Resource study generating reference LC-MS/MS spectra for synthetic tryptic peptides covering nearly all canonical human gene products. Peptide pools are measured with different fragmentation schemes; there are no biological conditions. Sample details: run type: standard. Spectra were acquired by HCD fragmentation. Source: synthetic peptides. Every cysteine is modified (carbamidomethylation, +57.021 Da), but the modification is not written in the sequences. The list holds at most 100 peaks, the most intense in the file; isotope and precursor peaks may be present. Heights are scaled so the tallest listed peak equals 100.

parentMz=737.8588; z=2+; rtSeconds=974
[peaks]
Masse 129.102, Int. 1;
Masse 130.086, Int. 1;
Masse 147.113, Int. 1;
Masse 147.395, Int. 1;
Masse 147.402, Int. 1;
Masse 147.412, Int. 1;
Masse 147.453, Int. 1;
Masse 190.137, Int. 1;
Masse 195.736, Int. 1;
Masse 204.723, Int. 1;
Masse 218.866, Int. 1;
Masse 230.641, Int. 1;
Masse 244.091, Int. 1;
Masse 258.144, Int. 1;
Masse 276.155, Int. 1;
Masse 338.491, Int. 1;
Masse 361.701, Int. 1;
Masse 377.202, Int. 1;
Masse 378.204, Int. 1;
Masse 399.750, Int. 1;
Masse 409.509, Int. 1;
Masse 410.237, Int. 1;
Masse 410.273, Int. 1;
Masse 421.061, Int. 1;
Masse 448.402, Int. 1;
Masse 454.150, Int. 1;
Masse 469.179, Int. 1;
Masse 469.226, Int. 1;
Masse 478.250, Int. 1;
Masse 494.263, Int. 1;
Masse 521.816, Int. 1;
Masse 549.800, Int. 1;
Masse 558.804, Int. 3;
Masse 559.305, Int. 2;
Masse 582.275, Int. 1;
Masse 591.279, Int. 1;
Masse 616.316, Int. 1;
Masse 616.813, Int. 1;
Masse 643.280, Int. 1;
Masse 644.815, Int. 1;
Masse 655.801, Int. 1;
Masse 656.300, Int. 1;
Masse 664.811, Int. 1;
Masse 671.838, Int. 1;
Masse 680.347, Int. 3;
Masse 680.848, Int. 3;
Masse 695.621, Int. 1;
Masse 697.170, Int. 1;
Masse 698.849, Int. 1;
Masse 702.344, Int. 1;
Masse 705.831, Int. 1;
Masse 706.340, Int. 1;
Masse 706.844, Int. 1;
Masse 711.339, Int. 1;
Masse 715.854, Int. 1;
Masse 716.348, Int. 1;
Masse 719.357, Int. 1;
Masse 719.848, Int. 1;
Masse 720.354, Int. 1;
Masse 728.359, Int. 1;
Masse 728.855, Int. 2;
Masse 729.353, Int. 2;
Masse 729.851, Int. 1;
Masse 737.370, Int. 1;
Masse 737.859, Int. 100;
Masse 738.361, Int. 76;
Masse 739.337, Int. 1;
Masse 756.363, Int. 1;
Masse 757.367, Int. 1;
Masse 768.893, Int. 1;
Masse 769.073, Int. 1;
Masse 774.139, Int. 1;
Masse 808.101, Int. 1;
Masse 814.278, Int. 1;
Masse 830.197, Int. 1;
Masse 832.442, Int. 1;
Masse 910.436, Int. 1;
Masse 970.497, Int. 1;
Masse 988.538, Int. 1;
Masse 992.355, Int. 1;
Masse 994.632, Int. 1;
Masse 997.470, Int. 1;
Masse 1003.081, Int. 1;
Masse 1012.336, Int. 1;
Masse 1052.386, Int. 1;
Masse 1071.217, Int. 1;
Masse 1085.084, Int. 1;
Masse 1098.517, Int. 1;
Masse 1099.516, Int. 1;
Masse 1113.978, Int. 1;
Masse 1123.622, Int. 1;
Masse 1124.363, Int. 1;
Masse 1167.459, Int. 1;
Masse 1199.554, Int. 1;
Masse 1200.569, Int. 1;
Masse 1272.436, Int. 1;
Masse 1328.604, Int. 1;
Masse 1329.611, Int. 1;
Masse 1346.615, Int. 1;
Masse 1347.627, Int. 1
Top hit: DQDQRLPGSTTEK
Chance of being right: 99%
Alternatives: none found
Molecular formula: C59H99N19O25
Precursor error: -2.0 ppm
Peak assignments:
147.113  y1
276.155  y2
377.202  y3
478.250  y4
719.357  y7
832.442  y8
988.538  y9
558.804  y10²⁺
616.316  y11²⁺
680.347  y12²⁺
244.091  b2
643.280  b5
756.363  b6
910.436  b8
997.470  b9
1098.517  b10
1199.554  b11
1328.604  b12
664.811  b12²⁺
129.102  y1-H2O
130.086  y1-NH3
258.144  y2-H2O
549.800  y10-H2O²⁺
671.838  y12-NH3²⁺
591.279  b11-H2O²⁺
655.801  b12-H2O²⁺
728.855  precursor-H2O²⁺
729.353  precursor-NH3²⁺
737.859  precursor²⁺
378.204  y3+i
559.305  y10²⁺+i
616.813  y11²⁺+i
656.300  b12-H2O²⁺+i
680.848  y12²⁺+i
720.354  y7+i
729.851  precursor-NH3²⁺+i
738.361  precursor²⁺+i
757.367  b6+i
1099.516  b10+i
1329.611  b12+i